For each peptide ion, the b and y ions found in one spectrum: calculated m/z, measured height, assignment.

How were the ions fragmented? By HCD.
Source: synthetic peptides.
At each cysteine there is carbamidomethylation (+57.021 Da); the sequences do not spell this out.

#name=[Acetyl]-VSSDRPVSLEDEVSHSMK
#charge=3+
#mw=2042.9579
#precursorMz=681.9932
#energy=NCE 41
(1356.628,15) (b12)
(1227.585,29) (b11)
(1112.558,19) (b10)
(983.516,27) (b9)
(951.947,13) (y17 2+)
(932.414,30) (y8)
(870.432,75) (b8)
(817.387,15) (y7)
(783.400,27) (b7)
(729.351,40) (y13 2+)
(688.345,30) (y6)
(589.276,65) (y5)
(587.278,43) (b5)
(502.244,58) (y4)
(365.185,90) (y3)
(278.153,25) (y2)
(229.118,31) (b2)
(147.113,100) (y1)
$$$$

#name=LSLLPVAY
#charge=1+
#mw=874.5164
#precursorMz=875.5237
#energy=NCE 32
(623.413,4) (b6)
(562.324,10) (y5)
(524.344,5) (b5)
(449.239,100) (y4)
(427.292,8) (b4)
(352.187,4) (y3)
(314.207,28) (b3)
(253.118,18) (y2)
(201.123,10) (b2)
(182.081,3) (y1)
$$$$

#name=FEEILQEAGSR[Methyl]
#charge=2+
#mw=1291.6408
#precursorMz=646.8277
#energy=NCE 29
(1145.580,5) (y10)
(1016.537,48) (y9)
(889.430,1) (b7)
(887.495,34) (y8)
(774.410,100) (y7)
(760.388,2) (b6)
(661.326,74) (y6)
(632.329,5) (b5)
(533.268,38) (y5)
(519.245,23) (b4)
(444.251,1) (y8 2+)
(406.161,71) (b3)
(404.225,26) (y4)
(387.709,4) (y7 2+)
(333.188,15) (y3)
(331.167,1) (y6 2+)
(277.118,63) (b2)
(276.167,3) (y2)
(189.135,3) (y1)
$$$$

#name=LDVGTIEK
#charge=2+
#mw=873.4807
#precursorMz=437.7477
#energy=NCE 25
(761.404,63) (y7)
(646.377,100) (y6)
(547.309,54) (y5)
(490.287,6) (y4)
(486.256,2) (b5)
(389.239,4) (y3)
(328.187,4) (b3)
(323.692,4) (y6 2+)
(276.155,7) (y2)
(229.118,53) (b2)
(147.113,7) (y1)
$$$$

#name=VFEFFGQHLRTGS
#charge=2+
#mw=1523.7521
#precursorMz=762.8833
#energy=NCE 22
(1149.580,25) (y10)
(1105.547,25) (b9)
(1002.512,50) (y9)
(855.443,100) (y8)
(713.349,50) (y12 2+)
(710.362,50) (b12 2+)
(681.851,50) (b11 2+)
(670.363,50) (y6)
(639.815,100) (y11 2+)
(631.327,75) (b10 2+)
(575.294,75) (y10 2+)
(533.304,50) (y5)
(523.255,25) (b4)
(420.220,75) (y4)
(376.187,50) (b3)
(247.144,50) (b2)
$$$$

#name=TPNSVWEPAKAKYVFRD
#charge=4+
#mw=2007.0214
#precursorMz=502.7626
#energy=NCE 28
(898.478,4) (y7)
(848.446,2) (y14 2+)
(827.441,2) (y6)
(814.373,4) (b7)
(804.930,2) (y13 2+)
(755.396,15) (y12 2+)
(699.346,6) (y5)
(685.330,11) (b6)
(662.356,10) (y11 2+)
(655.349,2) (b12 2+)
(636.332,9) (y16 3+)
(603.981,8) (y15 3+)
(597.835,100) (y10 2+)
(565.967,3) (y14 3+)
(549.309,8) (y9 2+)
(536.956,2) (y13 3+)
(536.283,6) (y4)
(513.790,5) (y8 2+)
(503.933,4) (y12 3+)
(499.251,12) (b5)
(449.743,1) (y7 2+)
(437.214,10) (y3)
(400.183,4) (b4)
(398.893,39) (y10 3+)
(350.177,3) (y5 2+)
(199.108,5) (b2)
(134.045,7) (y1)
$$$$

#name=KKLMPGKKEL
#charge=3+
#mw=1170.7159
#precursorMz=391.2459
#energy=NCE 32
(915.533,3) (y8)
(802.449,15) (y7)
(783.491,5) (b7)
(671.409,64) (y6)
(655.396,6) (b6)
(574.356,22) (y5)
(522.318,29) (y9 2+)
(520.818,2) (b9 2+)
(517.334,10) (y4)
(501.322,9) (b4)
(456.297,3) (b8 2+)
(401.728,2) (y7 2+)
(392.249,2) (b7 2+)
(389.239,26) (y3)
(370.281,7) (b3)
(336.208,39) (y6 2+)
(257.197,16) (b2)
(132.102,10) (y1)
(129.102,100) (b2 2+)
$$$$

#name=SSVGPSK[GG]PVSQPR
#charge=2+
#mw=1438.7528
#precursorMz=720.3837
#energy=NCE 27
(1265.696,1) (y11)
(1168.596,4) (b11)
(1166.628,25) (y10)
(1109.606,25) (y9)
(1040.537,1) (b10)
(1012.553,7) (y8)
(953.505,5) (b9)
(925.521,10) (y7)
(757.384,25) (b7)
(683.383,100) (y6)
(676.868,8) (y12 2+)
(633.352,38) (y11 2+)
(586.331,3) (y5)
(583.817,92) (y10 2+)
(555.307,63) (y9 2+)
(515.246,1) (b6)
(487.262,14) (y4)
(463.264,3) (y7 2+)
(400.230,5) (y3)
(331.161,7) (b4)
(274.140,1) (b3)
(272.172,14) (y2)
(175.119,2) (y1)
(175.071,3) (b2)
$$$$